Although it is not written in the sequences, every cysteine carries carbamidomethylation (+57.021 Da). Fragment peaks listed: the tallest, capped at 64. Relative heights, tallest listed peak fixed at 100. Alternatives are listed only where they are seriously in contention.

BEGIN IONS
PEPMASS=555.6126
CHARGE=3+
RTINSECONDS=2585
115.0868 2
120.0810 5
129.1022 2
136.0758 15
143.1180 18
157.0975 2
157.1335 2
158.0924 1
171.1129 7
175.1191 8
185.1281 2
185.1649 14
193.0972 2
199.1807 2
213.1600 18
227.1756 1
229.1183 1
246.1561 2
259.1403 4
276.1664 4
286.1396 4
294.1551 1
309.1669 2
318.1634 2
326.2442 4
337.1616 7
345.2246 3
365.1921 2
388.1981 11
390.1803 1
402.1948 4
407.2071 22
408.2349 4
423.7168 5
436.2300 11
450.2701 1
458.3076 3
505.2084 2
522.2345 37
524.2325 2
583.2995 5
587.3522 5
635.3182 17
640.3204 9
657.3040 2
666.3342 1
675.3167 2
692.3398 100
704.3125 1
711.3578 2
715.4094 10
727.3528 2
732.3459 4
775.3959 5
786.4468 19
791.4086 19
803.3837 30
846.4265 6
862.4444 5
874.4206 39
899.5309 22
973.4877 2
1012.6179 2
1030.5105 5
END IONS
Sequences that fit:
* AAGHVFGYAVGLDMTR 99%
Matched intensity: 74%
Backbone bonds with an ion: 12 of 15
Protein's organism: Cupriavidus necator
Residues the ladder does not order: A1-H4
Peak annotations:
y1	175.12
y2	276.17
y3	407.21
y4	522.23
y5	635.32
y5++	318.16
y6	692.34
y7	791.41
y8	862.44
b4	337.16
b5	436.23
b6	583.30
b7	640.32
b8	803.38
b8++	402.19
b9	874.42
b10	973.49
b11	1030.51
y1-NH3	158.09
y2-NH3	259.14
y3-NH3	390.18
y4-NH3	505.21
y6-NH3	675.32
a2	115.09
a4	309.17
a5	408.23
a9	846.43
internal VG-CO	129.10
internal AV-CO	143.12
internal VG	157.10
internal AV	171.11
internal LD	229.12
internal GLD	286.14
internal GHV	294.16
internal AGHV	365.19
F immonium	120.08
Y immonium	136.08
Probably mixed in: VLLAQEIVAR, 2+, precursor 556.35. Ions: b2 213.16, y2 246.16, b3 326.24, y3 345.22, y4 458.31, y5 587.35, y6 715.41, y7 786.45, y8 899.53, y9 1012.62

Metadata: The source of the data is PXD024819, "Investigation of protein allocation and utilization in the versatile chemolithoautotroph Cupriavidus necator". The sample derives from Cupriavidus necator H16. Sample details: strain: H16 (DSM 428); genome: GCA_000009285.2; material: whole cells; setting: chemostat steady state; medium: minimal medium, ammonium limitation (fructose carbon source); dilution rate: 0.25 per hour. Peptides were produced with trypsin as the protease. The fragmentation method was HCD, and the measurements were made on Q Exactive HF.